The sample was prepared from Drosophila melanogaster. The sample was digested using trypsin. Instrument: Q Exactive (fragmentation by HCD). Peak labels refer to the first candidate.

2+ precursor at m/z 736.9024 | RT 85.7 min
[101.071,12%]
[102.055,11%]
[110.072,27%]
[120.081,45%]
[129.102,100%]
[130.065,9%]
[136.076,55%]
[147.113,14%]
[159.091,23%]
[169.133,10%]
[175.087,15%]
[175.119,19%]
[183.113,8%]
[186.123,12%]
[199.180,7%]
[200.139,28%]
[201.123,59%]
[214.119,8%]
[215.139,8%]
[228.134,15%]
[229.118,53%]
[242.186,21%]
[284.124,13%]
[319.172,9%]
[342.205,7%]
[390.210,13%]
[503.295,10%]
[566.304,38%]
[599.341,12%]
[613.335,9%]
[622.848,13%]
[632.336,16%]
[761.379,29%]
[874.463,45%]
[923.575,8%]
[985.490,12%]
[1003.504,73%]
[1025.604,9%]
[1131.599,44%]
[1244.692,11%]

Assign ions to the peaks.
imm E	102.055
y1	175.119
a2	201.123
b2	229.118
IK internal	242.186
y3	319.172
b3	342.205
y4	390.210
y5	503.295
y10 2+	566.304
b5	599.341
y11 2+	622.848
y6	632.336
y7	761.379
y8	874.463
y9-H2O	985.490
y9	1003.504
y10	1131.599
y11	1244.692

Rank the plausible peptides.
DIIKELEEIAGSR, 0.99

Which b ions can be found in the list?
b2, b3 and b5.

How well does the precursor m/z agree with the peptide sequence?
m/z calculated: 736.9014. Resulting error: +1.4 ppm.

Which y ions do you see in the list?
y1, y3, y4, y5, y6, y7, y8, y9, y10 and y11.

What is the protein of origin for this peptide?
Rho GTPase-activating protein 190 (RhoGAPp190, Q9VX32), residues 1438 to 1450 (not unique: other genes encoding it, 1).